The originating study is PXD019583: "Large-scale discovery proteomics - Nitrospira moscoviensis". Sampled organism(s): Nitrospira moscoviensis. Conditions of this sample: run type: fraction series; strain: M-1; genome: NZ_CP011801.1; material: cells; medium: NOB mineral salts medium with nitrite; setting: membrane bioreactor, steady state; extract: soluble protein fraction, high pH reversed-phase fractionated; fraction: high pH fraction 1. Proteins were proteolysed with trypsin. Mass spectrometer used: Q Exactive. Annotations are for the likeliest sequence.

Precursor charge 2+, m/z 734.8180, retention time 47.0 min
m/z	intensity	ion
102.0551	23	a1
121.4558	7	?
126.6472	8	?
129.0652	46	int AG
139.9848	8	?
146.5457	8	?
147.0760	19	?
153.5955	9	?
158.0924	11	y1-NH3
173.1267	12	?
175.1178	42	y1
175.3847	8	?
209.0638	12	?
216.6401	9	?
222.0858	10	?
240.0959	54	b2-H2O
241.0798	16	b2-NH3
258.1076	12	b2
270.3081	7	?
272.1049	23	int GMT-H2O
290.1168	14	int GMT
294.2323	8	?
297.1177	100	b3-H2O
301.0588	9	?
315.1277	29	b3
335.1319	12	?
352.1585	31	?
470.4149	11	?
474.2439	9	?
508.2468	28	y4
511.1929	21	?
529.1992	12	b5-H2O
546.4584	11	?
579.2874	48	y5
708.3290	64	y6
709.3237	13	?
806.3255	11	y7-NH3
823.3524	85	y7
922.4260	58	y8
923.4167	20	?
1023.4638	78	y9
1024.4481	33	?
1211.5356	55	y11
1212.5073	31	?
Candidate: EQGMTVDEAGFER
Chance of being right: 0.99
Could also be: none
Modified residues: none | Error: -5.8 ppm | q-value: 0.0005 | From protein: Alanine--tRNA ligase (alaS, A0A0K2GD80) | Location: 410-422 | Organism: Nitrospira moscoviensis | Stretches of unproven order: E1-Q2, G10-E12